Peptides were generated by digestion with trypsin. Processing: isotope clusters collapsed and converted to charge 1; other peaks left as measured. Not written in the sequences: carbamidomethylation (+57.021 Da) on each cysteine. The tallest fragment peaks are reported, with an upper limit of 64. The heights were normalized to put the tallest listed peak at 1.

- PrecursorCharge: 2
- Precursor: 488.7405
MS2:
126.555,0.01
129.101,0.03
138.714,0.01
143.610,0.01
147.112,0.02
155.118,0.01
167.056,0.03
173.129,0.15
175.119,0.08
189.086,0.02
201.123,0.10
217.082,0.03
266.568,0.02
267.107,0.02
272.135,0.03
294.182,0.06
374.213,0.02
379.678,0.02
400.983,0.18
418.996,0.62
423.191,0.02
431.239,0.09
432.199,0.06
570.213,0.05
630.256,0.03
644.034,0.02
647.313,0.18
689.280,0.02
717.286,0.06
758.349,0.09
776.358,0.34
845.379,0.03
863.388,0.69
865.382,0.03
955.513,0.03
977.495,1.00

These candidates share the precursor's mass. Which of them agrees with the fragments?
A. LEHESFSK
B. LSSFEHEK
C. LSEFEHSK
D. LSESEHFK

LSESEHFK, listed as D. Tally of matched b and y ions: 3 for A, 5 for B, 6 for C and 8 for D.

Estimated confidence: confident, 99%
Assigned peaks: 129.101 -> y(1)-H2O, 147.112 -> y(1), 173.129 -> a(2), 189.086 -> internal SE-CO, 201.123 -> b(2), 217.082 -> internal SE, 267.107 -> internal EH, 272.135 -> y(4)-NH3^2+, 294.182 -> y(2), 379.678 -> y(6)-H2O^2+, 423.191 -> y(7)-H2O^2+, 431.239 -> y(3), 432.199 -> y(7)^2+, 647.313 -> y(5), 758.349 -> y(6)-H2O, 776.358 -> y(6), 845.379 -> y(7)-H2O, 863.388 -> y(7)